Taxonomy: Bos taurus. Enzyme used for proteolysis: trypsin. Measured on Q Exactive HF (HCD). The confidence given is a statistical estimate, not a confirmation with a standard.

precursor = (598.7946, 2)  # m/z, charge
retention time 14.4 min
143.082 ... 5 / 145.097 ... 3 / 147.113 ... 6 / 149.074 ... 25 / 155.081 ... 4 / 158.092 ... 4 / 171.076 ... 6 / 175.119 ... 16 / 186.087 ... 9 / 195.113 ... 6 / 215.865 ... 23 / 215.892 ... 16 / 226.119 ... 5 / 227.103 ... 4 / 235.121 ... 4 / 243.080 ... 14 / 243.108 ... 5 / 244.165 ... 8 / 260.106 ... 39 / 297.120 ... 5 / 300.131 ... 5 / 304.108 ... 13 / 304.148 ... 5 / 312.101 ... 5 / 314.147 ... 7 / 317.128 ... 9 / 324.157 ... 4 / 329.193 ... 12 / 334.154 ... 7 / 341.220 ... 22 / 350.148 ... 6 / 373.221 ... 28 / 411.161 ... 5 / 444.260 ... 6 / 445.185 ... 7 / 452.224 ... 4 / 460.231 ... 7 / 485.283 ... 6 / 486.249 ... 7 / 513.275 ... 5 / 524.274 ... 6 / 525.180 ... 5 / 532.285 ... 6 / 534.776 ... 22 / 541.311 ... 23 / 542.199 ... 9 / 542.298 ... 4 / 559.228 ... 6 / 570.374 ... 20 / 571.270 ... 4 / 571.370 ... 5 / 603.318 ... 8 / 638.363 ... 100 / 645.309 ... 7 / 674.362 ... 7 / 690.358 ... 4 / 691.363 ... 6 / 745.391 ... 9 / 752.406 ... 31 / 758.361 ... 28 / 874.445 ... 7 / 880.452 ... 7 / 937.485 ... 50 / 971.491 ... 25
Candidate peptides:
* MQGQNPPAPTR (prob. 99%)
Mods: none | Error: -1.8 ppm | Intensity explained: 50% | Backbone bonds with an ion: 8 of 10 | Protein match: Cytoskeleton-associated protein 5 (CKAP5, A0AAA9T894) | Organism: Bos taurus | Observed mass: 1195.575 Da
Fragment matches: {"158.09": "y1-NH3", "175.12": "y1", "186.09": "int(QG)", "195.11": "int(PP)", "243.08": "b2-NH3", "243.11": "int(QN)", "260.11": "b2", "300.13": "int(GQN)", "314.15": "int(QGQ)", "317.13": "b3", "373.22": "y3", "444.26": "y4", "445.19": "b4", "524.27": "y5-NH3", "541.31": "y5", "542.20": "b5-NH3", "559.23": "b5", "638.36": "y6", "752.41": "y7", "880.45": "y8", "937.49": "y9"}